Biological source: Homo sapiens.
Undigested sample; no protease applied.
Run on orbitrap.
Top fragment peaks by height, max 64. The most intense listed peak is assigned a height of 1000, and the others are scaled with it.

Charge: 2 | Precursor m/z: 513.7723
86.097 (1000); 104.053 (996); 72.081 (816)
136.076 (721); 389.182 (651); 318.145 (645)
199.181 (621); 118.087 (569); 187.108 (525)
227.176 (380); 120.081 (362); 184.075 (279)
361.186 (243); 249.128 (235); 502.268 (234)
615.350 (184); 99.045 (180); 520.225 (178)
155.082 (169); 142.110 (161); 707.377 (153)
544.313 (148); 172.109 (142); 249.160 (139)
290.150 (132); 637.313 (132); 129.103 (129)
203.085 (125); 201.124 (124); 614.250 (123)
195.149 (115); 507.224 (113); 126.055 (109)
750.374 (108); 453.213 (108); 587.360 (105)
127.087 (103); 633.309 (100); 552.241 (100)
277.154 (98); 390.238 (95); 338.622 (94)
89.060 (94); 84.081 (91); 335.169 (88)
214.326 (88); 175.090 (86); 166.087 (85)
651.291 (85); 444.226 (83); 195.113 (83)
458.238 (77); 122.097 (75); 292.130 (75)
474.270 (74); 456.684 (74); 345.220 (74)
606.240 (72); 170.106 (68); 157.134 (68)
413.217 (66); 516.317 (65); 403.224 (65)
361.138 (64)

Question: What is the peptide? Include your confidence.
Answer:
  LLYPGYAMV (99%)

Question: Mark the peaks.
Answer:
72.08  Imm-V
86.10  Imm-L/I
104.05  Imm-M
118.09  y1+
127.09  PG-CO internal
136.08  Imm-Y
155.08  PG internal
175.09  AM-CO internal
199.18  a2+
203.09  AM internal
227.18  b2+
249.13  y2+
249.16  LY-CO internal
277.15  LY internal
292.13  GYA internal
318.15  YPG internal
389.18  PGYA internal
390.24  b3+
516.32  a5+
520.23  PGYAM internal
544.31  b5+
707.38  b6+

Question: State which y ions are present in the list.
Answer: y1 and y2.

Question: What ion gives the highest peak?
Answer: m/z 86.097 is due to Imm-L/I, that is, the immonium ion of leucine or isoleucine.

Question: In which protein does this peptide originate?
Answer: Gap junction beta-1 protein (GJB1, P08034), residues 155 to 163.